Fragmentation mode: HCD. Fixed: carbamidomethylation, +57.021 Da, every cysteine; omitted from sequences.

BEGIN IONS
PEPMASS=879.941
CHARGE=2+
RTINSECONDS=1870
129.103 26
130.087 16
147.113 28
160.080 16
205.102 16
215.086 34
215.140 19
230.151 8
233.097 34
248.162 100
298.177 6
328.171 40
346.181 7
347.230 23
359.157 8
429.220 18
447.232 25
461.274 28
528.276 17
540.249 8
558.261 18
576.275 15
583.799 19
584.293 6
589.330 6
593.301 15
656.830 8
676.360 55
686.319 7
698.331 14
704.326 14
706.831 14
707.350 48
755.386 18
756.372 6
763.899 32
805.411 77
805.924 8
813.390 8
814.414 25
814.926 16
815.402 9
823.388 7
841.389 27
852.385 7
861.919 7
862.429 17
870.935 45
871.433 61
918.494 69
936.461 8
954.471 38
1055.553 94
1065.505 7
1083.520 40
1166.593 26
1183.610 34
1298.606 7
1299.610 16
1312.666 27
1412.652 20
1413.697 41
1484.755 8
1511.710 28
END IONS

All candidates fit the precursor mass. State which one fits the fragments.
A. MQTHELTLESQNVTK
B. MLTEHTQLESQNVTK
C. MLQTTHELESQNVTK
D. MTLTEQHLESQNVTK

D = MTLTEQHLESQNVTK. b and y ion matches: 17 for A, 20 for B, 17 for C and 30 for D.

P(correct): 99%
Matched peaks: y1-H2O (129.10), y1-NH3 (130.09), y1 (147.11), a2 (205.10), b2-H2O (215.09), int. TL (215.14), y2-H2O (230.15), b2 (233.10), y2 (248.16), b3-H2O (328.17), b3 (346.18), y3 (347.23), int. TEQ (359.16), b4-H2O (429.22), b4 (447.23), y4 (461.27), y9 2+ (528.28), b5-H2O (558.26), b5 (576.28), y10-NH3 2+ (583.80), y5 (589.33), y11 2+ (656.83), y6 (676.36), b6-H2O (686.32), b6 (704.33), b12 2+ (706.83), y12 2+ (707.35), y13-NH3 2+ (755.39), b13 2+ (756.37), y13 2+ (763.90), y7 (805.41), a7 (813.39), y14 2+ (814.41), b7-H2O (823.39), b7 (841.39), parent-H2O 2+ (870.94), parent-NH3 2+ (871.43), y8 (918.49), b8-H2O (936.46), b8 (954.47), y9 (1055.55), b9-H2O (1065.51), b9 (1083.52), y10-NH3 (1166.59), y10 (1183.61), b11 (1298.61), y11 (1312.67), b12 (1412.65), y12 (1413.70), b13 (1511.71)